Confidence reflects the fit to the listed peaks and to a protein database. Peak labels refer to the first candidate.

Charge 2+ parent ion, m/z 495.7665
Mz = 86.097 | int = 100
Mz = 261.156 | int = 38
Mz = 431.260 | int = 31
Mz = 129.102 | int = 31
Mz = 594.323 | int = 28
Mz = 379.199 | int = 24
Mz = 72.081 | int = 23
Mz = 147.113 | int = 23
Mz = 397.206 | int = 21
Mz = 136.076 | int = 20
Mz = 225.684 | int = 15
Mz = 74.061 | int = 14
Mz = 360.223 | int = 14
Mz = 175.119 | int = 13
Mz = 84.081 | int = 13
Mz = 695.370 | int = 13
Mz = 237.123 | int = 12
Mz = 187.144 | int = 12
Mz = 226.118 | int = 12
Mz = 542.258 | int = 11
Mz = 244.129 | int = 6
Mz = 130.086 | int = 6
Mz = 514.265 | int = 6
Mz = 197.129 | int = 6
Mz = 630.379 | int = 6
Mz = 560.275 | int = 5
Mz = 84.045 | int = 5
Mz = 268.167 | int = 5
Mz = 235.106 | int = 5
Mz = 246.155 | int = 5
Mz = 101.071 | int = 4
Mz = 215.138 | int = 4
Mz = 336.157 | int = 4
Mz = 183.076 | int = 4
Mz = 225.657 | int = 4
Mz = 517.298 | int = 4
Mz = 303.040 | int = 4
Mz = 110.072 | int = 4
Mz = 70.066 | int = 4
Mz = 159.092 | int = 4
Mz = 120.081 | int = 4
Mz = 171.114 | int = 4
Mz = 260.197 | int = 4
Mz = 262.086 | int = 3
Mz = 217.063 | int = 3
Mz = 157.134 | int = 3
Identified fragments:
72.081 → V immonium
74.061 → T immonium
84.045 → a1
84.081 → K-NH3 immonium
86.097 → L/I immonium
101.071 → Q immonium
129.102 → y1-H2O
130.086 → y1-NH3
136.076 → Y immonium
147.113 → y1
171.114 → AV internal
183.076 → b2
187.144 → LT-CO internal
197.129 → LT-H2O internal
215.138 → LT internal
235.106 → YA internal
244.129 → y2-NH3
261.156 → y2
268.167 → a3
336.157 → TYA internal
360.223 → y3
379.199 → b4-H2O
397.206 → b4
431.260 → y4
542.258 → b5-H2O
560.275 → b5
594.323 → y5
695.370 → y6
ID: [Gln->pyro-Glu]-QALTYAVNK
P(correct): 99%
Monoisotopic mass: 989.5182 Da
Intensity explained: 81%
Bond coverage: 7 of 8
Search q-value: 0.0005
Observed mass: 989.518 Da
Order not shown by the fragments: Q1-A2

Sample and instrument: Protease for the digest: trypsin. Mass spectrometer: Q Exactive HF. Fragmentation method: HCD.